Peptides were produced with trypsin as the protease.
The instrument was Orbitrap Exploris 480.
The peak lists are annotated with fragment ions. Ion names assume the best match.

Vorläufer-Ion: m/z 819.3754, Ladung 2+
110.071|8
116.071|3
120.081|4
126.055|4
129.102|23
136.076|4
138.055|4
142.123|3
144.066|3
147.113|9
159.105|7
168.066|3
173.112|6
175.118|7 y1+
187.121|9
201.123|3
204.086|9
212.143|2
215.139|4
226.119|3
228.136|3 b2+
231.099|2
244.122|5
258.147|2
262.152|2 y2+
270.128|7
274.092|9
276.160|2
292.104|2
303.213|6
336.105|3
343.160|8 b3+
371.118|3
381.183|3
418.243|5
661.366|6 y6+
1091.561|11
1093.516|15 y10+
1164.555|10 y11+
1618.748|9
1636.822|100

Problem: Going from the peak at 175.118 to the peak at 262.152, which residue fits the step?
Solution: The spacing of 87.034 matches serine (S), whose residue mass is 87.032.

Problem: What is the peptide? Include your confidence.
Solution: LNDMASTEDGTLQSR
Confidence: almost certain
Runners-up: none found